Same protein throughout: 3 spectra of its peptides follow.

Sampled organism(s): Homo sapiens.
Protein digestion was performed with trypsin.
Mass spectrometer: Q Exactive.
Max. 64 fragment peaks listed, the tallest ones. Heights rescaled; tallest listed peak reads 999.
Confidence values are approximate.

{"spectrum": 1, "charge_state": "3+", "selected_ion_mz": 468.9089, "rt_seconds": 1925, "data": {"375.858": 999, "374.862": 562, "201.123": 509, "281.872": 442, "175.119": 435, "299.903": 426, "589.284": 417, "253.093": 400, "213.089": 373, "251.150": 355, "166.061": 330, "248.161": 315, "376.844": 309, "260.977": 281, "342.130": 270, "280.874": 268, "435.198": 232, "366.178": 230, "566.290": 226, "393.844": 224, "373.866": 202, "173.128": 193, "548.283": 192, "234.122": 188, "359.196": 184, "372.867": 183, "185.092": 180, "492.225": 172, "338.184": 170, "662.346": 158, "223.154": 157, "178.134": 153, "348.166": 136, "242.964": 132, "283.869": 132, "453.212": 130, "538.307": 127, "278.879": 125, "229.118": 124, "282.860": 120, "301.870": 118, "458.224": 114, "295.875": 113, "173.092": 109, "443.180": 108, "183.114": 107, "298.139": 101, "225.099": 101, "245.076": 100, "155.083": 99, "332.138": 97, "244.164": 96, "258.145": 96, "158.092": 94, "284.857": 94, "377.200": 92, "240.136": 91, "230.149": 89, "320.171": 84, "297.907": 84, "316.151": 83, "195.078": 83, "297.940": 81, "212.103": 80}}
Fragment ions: 248.161 y2 +TK; 377.200 y3 +E; 492.225 y4 +D; 589.284 y5 +P; 251.150 b2 +IH; 366.178 b3 +D; 240.136 b4++ +L; 566.290 b5 +S; 230.149 y2-H2O; 359.196 y3-H2O; 348.166 b3-H2O; 548.283 b5-H2O; 223.154 a2; 338.184 a3; 298.139 int(DLS-H2O); 316.151 int(DLS); 342.130 int(PDE); 443.180 int(PDET); 453.212 int(HDLS)
Proposed sequence: IHDLSLHPDETK
Confidence: 99%
Other possibilities: -

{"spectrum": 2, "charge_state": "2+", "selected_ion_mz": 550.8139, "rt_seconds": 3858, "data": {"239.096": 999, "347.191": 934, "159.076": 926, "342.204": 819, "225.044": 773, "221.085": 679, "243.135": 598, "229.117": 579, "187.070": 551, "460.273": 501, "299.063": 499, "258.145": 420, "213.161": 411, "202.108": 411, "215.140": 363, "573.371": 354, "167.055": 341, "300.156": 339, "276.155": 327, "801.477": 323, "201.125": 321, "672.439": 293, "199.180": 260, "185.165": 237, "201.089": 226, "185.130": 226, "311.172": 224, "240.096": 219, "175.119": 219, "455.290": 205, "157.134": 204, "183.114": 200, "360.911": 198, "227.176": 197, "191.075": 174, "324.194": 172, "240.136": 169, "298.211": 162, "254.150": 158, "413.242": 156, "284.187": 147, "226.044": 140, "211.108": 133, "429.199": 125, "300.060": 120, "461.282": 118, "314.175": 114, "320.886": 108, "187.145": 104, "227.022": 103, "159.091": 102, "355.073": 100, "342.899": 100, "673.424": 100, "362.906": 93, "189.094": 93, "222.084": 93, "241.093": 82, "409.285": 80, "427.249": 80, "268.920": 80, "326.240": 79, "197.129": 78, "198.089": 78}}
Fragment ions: 276.155 y2 +EK; 347.191 y3 +A; 460.273 y4 +I; 573.371 y5 +L; 672.439 y6 +V; 801.477 y7 +E; 187.070 b2 +DA; 300.156 b3 +I; 429.199 b4 +E; 258.145 y2-H2O; 159.076 a2; 298.211 int(LIA); 324.194 int(IEV-H2O); 342.204 int(IEV); 413.242 int(AIEV); 455.290 int(IEVL)
Proposed sequence: DAIEVLIAEK
Confidence: 99%
Other possibilities: -

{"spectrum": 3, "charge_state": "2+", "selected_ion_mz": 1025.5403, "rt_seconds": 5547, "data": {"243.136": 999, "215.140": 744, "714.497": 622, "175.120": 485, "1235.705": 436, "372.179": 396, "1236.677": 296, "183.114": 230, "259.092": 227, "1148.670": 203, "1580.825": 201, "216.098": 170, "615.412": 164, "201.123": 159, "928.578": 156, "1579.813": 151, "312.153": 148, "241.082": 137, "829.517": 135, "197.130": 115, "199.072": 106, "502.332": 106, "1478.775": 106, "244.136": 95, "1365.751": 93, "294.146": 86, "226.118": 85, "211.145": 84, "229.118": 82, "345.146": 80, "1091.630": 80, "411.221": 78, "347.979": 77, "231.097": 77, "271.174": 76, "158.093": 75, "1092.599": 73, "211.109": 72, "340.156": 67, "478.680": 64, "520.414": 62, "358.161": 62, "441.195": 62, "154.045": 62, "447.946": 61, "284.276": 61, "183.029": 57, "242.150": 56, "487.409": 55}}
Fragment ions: 175.120 y1 +R; 502.332 y4 +TLL; 615.412 y5 +L; 714.497 y6 +V; 829.517 y7 +D; 928.578 y8 +V; 1091.630 y9 +Y; 1148.670 y10 +G; 1235.705 y11 +S; 1478.775 y13 +NE; 1579.813 y14 +T; 243.136 b2 +LE; 372.179 b3 +E; 158.093 y1-NH3; 271.174 y2-NH3; 215.140 a2; 183.114 int(VT-H2O); 201.123 int(VT); 211.109 int(EV-H2O); 216.098 int(TN); 229.118 int(EV); 231.097 int(EE-CO); 241.082 int(EE-H2O); 259.092 int(EE); 358.161 int(EEV); 1580.825 y14 isotope
Proposed sequence: LEEVTNESGYVDVLTLLR
Confidence: 99%
Other possibilities: -

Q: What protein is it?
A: Aromatase (CYP19A1, P11511).

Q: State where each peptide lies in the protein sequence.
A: LEEVTNESGYVDVLTLLR (175-192), DAIEVLIAEK (253-262), IHDLSLHPDETK (474-485).

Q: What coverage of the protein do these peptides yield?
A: 8%, that is 40 of 503 residues.